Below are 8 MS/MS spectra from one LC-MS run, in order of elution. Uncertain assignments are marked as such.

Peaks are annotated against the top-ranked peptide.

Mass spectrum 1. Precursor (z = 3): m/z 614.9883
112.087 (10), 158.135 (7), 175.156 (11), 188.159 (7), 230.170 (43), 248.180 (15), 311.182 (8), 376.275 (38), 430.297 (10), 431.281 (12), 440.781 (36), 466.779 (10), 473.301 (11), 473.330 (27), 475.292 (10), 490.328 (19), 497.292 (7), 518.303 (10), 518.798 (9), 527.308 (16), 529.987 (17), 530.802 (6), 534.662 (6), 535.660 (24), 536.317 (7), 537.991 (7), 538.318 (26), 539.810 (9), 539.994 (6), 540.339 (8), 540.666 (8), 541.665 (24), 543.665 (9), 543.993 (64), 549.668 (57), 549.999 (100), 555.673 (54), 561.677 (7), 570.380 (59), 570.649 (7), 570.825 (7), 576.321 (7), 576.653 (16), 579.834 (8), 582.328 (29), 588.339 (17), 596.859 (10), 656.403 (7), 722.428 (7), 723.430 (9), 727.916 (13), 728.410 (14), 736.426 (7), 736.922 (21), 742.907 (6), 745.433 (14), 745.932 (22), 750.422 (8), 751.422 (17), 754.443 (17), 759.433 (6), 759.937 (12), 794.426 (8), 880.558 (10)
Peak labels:
112.087 immonium R-NH3
230.170 cleaved tag
376.275 y(1)
440.781 y(6)^2
473.301 b(2)
473.330 y(2)
475.292 y(7)-H3PO4^2
570.380 y(3)
582.328 precursor-H3PO4^3
880.558 y(6)
Possible identities:
1. (+229.16)-SRS(+79.97)RS(+79.97)PGRPPK(+229.16) [weak]
2. (+229.16)-S(+79.97)RSRS(+79.97)PGRPPK(+229.16) [weak]
Same sequence; the site is what is uncertain.
Measured neutral mass: 1841.943 Da

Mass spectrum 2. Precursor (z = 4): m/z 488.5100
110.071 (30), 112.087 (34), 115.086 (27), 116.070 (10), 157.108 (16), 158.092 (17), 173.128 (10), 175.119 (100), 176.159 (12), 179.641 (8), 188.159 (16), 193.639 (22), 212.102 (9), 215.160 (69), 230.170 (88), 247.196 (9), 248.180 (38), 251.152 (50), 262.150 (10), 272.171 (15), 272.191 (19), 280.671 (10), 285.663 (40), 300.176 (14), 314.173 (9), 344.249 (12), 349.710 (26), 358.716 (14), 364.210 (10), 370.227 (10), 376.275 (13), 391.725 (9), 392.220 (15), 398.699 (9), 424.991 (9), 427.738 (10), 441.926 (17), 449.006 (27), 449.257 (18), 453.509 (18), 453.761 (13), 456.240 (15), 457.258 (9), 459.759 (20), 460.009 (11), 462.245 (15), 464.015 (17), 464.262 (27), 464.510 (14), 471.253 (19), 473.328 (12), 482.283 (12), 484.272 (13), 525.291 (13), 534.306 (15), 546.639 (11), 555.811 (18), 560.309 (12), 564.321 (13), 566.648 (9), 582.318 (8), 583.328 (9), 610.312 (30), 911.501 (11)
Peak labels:
112.087 immonium R-NH3
157.108 y(1)-H2O
158.092 y(1)-NH3
175.119 y(1)
193.639 b(1)^2
230.170 cleaved tag
251.152 b(2)^2
285.663 b(3)-H3PO4^2
314.173 b(4)-H3PO4^2
349.710 y(5)^2
391.725 y(6)-NH3^2
392.220 b(6)-H3PO4^2
427.738 b(7)-H3PO4^2
464.015 precursor-H3PO4^4
464.262 precursor-H3PO4^4 13C
464.510 precursor-H3PO4^4 13C2
471.253 b(8)-H3PO4^2
484.272 b(2)-NH3
525.291 y(4)-NH3
555.811 y(10)-NH3^2
564.321 y(10)^2
Possible identities:
1. (+229.16)-RDS(+79.97)GVGASLTRPNRR [very strong]
Formula: C73[13C]4H137N29[15N]O27P; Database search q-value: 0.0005; Measured neutral mass: 1950.011 Da

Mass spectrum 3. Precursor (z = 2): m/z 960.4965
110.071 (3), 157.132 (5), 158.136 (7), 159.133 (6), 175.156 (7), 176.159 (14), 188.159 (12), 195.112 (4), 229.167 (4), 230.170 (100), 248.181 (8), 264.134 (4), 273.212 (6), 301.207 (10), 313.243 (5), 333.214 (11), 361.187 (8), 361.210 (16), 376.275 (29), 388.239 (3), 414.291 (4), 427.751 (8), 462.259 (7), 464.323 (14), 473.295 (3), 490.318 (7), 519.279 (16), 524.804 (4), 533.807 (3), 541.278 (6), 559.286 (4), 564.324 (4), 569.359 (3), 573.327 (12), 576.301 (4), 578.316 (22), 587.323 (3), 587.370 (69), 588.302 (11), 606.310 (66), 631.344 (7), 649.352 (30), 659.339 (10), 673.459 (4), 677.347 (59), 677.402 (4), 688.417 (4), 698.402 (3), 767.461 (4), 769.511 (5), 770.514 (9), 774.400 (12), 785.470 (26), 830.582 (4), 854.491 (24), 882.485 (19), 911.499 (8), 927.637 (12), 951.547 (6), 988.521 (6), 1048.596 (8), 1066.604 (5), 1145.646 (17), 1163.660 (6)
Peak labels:
195.112 internal PP
230.170 cleaved tag
333.214 a(1)
361.210 b(1)
376.275 y(1)
462.259 b(2)
473.295 y(2)-NH3
490.318 y(2)
519.279 b(3)
524.804 y(8)-H3PO4^2
569.359 y(3)-H2O
573.327 y(9)-H3PO4^2
578.316 a(4)
587.370 y(3)
588.302 b(4)-H2O
606.310 b(4)
649.352 a(5)
659.339 b(5)-H2O
677.347 b(5)
688.417 y(4)
767.461 y(5)-H2O
774.400 b(6)
785.470 y(5)
854.491 y(6)-H3PO4
911.499 precursor-H3PO4^2
951.547 y(7)-H3PO4
1048.596 y(8)-H3PO4
1145.646 y(9)-H3PO4
Possible identities:
1. (+229.16)-MTGSAPPPS(+79.97)PTPNK(+229.16) [strong]
Formula: C75[13C]8H137N18[15N]2O27PS; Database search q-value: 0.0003; Measured neutral mass: 1918.978 Da

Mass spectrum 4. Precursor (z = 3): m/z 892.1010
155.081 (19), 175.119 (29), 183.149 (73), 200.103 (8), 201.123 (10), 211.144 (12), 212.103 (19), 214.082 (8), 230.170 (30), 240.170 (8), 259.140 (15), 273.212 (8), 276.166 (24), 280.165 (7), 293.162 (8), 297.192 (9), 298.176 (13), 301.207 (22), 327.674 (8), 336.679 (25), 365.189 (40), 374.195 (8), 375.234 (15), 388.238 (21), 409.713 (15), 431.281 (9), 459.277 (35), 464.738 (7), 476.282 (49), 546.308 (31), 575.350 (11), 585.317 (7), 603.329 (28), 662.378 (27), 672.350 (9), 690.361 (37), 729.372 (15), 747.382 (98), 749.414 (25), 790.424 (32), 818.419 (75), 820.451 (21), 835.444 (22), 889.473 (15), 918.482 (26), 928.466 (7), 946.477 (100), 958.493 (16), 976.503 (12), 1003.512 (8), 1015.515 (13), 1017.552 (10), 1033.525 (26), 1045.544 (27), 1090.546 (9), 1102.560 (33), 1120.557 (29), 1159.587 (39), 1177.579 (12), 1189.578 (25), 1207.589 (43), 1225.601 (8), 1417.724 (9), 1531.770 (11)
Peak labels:
155.081 internal GP
175.119 y(1)
183.149 internal PI-CO
200.103 internal AQ
201.123 internal IS
211.144 internal PI
212.103 internal GGP
230.170 cleaved tag
259.140 y(2)-NH3
273.212 a(1)
276.166 y(2)
280.165 internal PIS-H2O
298.176 internal PIS
301.207 b(1)
375.234 y(3)
388.238 b(2)
431.281 a(3)
459.277 b(3)
476.282 y(4)
546.308 b(4)
575.350 y(5)
585.317 b(5)-H2O
603.329 b(5)
662.378 y(6)
672.350 b(6)-H2O
690.361 b(6)
729.372 b(7)-H2O
747.382 b(7)
749.414 y(7)
790.424 a(8)
818.419 b(8)
820.451 y(8)
889.473 y(9)-H3PO4
918.482 a(9)
928.466 b(9)-H2O
946.477 b(9)
976.503 y(10)-H3PO4
1017.552 a(10)
1033.525 y(11)-H3PO4
1045.544 b(10)
1102.560 b(11)
1120.557 y(12)-H3PO4
1159.587 b(12)
1207.589 y(13)-H3PO4
1417.724 y(15)-H3PO4
1531.770 y(17)-H3PO4
Possible identities:
1. (+229.16)-ASASGSGAQVGGPISSGSS(+79.97)ASSVTVTR [strong]
2. (+229.16)-ASASGSGAQVGGPISSGS(+79.97)SASSVTVTR [very weak]
Same sequence; the site is what is uncertain.
Formula: C102[13C]4H182N32[15N]O45P; Measured neutral mass: 2673.281 Da

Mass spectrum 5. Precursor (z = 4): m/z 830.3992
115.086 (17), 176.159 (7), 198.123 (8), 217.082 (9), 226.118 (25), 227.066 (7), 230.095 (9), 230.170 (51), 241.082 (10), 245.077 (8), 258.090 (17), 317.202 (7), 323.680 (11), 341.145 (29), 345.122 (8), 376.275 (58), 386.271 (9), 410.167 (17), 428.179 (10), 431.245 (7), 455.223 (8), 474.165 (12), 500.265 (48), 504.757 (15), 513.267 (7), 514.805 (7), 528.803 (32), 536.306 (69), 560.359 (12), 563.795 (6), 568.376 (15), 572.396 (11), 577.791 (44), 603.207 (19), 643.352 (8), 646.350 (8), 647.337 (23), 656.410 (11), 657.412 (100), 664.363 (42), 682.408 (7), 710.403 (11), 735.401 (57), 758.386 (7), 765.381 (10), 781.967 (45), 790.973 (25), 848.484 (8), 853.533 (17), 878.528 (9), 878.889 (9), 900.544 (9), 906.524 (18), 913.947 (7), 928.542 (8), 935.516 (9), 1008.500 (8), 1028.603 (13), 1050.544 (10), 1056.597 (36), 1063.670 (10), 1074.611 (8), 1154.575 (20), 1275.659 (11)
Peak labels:
198.123 internal QP-CO
217.082 internal SE
226.118 internal QP
230.095 internal PC(+57.02)-CO
230.170 cleaved tag
258.090 internal PC(+57.02)
341.145 internal PQD
345.122 internal PC(+57.02)S
376.275 y(1)
386.271 b(1)
428.179 internal PQDS
455.223 b(6)-H2O^2
474.165 internal PC(+57.02)SE
504.757 b(7)-H2O^2
528.803 b(8)-H3PO4^2
536.306 y(2)
568.376 b(3)-H2O
577.791 b(8)^2
603.207 internal PC(+57.02)SEE
646.350 y(3)-H2O
647.337 y(3)-NH3
664.363 y(3)
735.401 y(4)
765.381 b(12)-H3PO4^2
848.484 y(5)
878.889 b(13)^2
928.542 b(7)-H3PO4
935.516 y(6)
1008.500 b(7)-H2O
1050.544 y(7)
1056.597 b(8)-H3PO4
1154.575 b(8)
1275.659 y(9)
Possible identities:
1. (+229.16)-RISSS(+79.97)SVQPC(+57.02)SEEVSTPQDSLAQC(+57.02)K(+229.16) [very weak]
2. (+229.16)-RISSSS(+79.97)VQPC(+57.02)SEEVSTPQDSLAQC(+57.02)K(+229.16) [very weak]
3. (+229.16)-RIS(+79.97)SSSVQPC(+57.02)SEEVSTPQDSLAQC(+57.02)K(+229.16) [very weak]
4. (+229.16)-RISS(+79.97)SSVQPC(+57.02)SEEVSTPQDSLAQC(+57.02)K(+229.16) [very weak]
Same sequence; the site is what is uncertain.
Measured neutral mass: 3317.568 Da

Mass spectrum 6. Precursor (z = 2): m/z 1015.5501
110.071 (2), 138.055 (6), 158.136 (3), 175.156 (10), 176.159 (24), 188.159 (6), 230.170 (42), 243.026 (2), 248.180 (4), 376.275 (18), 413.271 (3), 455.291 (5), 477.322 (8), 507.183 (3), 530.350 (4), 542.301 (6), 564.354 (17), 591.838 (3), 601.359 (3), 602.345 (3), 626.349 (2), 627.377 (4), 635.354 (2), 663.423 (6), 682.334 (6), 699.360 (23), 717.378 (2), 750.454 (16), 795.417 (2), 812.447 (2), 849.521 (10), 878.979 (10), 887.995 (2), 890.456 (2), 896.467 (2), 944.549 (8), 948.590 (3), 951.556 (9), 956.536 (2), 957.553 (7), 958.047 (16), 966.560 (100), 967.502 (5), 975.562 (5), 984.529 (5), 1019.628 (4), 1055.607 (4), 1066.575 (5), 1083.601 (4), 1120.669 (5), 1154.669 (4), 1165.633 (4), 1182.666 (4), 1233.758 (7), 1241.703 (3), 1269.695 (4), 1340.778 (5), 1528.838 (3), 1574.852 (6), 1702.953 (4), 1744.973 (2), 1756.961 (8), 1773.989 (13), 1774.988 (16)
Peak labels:
230.170 cleaved tag
376.275 y(1)
455.291 b(2)-H3PO4
477.322 y(2)
542.301 b(8)-H3PO4^2
564.354 y(3)
591.838 b(9)-H3PO4^2
635.354 b(10)-H3PO4^2
663.423 y(4)
699.360 b(4)-H3PO4
750.454 y(5)
812.447 b(5)-H3PO4
849.521 y(6)
948.590 y(7)
966.560 precursor-H3PO4^2
984.529 b(7)-H3PO4
1019.628 y(8)
1083.601 b(8)-H3PO4
1120.669 y(9)
1182.666 b(9)-H3PO4
1233.758 y(10)
1269.695 b(10)-H3PO4
Possible identities:
1. (+229.16)-S(+79.97)REDLTAVVSVSTK(+229.16) [very strong]
Formula: C78[13C]8H151N20[15N]2O31P; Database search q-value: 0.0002; Measured neutral mass: 2029.086 Da

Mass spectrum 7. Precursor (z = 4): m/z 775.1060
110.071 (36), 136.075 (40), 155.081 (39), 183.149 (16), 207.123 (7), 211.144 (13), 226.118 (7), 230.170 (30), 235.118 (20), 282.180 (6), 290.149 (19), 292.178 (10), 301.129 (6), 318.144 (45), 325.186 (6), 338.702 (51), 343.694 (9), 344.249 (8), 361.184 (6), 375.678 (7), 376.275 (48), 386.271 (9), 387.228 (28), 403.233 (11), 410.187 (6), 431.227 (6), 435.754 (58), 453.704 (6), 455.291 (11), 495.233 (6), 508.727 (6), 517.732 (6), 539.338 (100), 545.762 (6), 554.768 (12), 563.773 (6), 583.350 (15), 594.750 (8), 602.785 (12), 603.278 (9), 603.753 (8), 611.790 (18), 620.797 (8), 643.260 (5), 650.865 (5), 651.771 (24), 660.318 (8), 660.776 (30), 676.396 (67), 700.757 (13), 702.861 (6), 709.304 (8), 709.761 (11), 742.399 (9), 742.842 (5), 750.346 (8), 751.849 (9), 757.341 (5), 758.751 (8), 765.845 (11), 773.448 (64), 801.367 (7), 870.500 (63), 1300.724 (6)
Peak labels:
110.071 immonium H
136.075 immonium Y
230.170 cleaved tag
338.702 y(3)^2
376.275 y(1)
539.338 y(2)
676.396 y(3)
Possible identities:
1. (+229.16)-SIS(+79.97)DGHSWHVPDSPSC(+57.02)PEHHYK(+229.16) [very weak]
2. (+229.16)-S(+79.97)ISDGHSWHVPDSPSC(+57.02)PEHHYK(+229.16) [very weak]
3. (+229.16)-SISDGHS(+79.97)WHVPDSPSC(+57.02)PEHHYK(+229.16) [very weak]
Same sequence; the site is what is uncertain.
Measured neutral mass: 3096.395 Da

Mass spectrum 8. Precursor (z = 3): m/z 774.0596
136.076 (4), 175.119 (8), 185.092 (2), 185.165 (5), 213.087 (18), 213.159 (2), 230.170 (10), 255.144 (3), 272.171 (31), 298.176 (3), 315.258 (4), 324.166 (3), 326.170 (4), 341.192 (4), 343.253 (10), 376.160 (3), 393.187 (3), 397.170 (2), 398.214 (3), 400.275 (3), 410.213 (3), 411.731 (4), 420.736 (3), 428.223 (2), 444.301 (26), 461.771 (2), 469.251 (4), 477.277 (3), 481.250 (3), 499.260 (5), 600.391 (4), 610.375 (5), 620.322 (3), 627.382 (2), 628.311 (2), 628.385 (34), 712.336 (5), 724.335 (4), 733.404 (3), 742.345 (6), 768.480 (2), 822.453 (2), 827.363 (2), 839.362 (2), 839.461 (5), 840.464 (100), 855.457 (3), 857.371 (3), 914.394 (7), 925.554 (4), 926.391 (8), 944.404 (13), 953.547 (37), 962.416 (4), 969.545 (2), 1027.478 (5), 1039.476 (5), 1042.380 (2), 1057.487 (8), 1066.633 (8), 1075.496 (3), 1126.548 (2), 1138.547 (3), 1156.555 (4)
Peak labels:
175.119 y(1)
185.092 internal PS
185.165 internal IV-CO
213.087 internal PD
213.159 internal IV
230.170 cleaved tag
255.144 y(2)-NH3
272.171 y(2)
315.258 a(1)
326.170 internal PDI
341.192 y(3)-H3PO4
343.253 b(1)
397.170 internal PSPD
428.223 y(4)-H3PO4
444.301 b(2)
499.260 y(5)-H3PO4
600.391 a(4)
610.375 b(4)-H2O
628.385 b(4)
742.345 y(7)-H3PO4
822.453 b(6)-H2O
840.464 b(6)
857.371 y(8)-H3PO4
925.554 a(7)
944.404 y(9)-H3PO4
953.547 b(7)
1042.380 y(9)
1057.487 y(10)-H3PO4
1066.633 b(8)
1156.555 y(11)-H3PO4
Possible identities:
1. (+229.16)-LTPSPDIIVLSDNEASS(+79.97)PR [strong]
Formula: C94[13C]4H164N24[15N]O37P; Measured neutral mass: 2319.157 Da

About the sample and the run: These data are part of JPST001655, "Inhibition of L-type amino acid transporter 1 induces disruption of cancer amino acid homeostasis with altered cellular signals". Material from Homo sapiens was analysed. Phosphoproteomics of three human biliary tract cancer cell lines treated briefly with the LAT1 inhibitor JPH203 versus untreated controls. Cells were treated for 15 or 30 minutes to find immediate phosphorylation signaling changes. Sample details: material: biliary tract cancer cells; strain: KKU-213; time: 30 min; extract: Fe(III)-IMAC phosphopeptide enrichment. Proteins were cut into peptides with trypsin. For these measurements the instrument was Q Exactive.